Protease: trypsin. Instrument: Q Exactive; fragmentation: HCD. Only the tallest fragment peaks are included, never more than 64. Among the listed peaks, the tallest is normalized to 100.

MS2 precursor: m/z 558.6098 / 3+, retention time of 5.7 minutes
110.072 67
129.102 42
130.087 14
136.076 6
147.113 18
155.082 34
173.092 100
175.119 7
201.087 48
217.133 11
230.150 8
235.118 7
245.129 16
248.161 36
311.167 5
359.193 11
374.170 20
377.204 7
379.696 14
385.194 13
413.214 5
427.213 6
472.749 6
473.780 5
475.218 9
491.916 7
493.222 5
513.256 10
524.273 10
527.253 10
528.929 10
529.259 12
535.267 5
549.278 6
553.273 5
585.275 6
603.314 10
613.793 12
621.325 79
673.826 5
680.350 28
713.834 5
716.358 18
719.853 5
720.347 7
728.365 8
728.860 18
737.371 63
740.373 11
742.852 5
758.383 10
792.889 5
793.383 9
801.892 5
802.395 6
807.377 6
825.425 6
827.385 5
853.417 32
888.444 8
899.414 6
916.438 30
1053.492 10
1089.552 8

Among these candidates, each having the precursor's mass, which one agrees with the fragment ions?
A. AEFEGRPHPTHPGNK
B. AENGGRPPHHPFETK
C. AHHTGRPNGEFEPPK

B fits best.

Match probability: 0.99
Fragment annotation: 173.09 a2, 621.33 y5, 110.07 imm H, 737.37 y13 2+, 201.09 b2, 129.10 y1-H2O, 248.16 y2, 916.44 b9, 680.35 y12 2+, 374.17 int(PFE), 728.86 y13-NH3 2+, 147.11 y1, 245.13 int(PF), 379.70 y6 2+, 130.09 y1-NH3, 385.19 int(NGGR), 217.13 int(PF-CO), 359.19 y3-H2O, 740.37 y6-H2O, 603.31 y5-H2O, 1053.49 b10, 524.27 y4, 527.25 b10 2+, 758.38 y6, 793.38 y14-NH3 2+, 475.22 int(PFET), 1089.55 y9, 230.15 y2-H2O, 728.37 y13-H2O 2+, 888.44 a9, 377.20 y3, 235.12 int(PH), 491.92 y13 3+, 585.28 b6, 899.41 b9-NH3, 802.40 y14 2+ iso1, 311.17 y5 2+, 713.83 b13 2+, 792.89 y14-H2O 2+, 801.89 y14 2+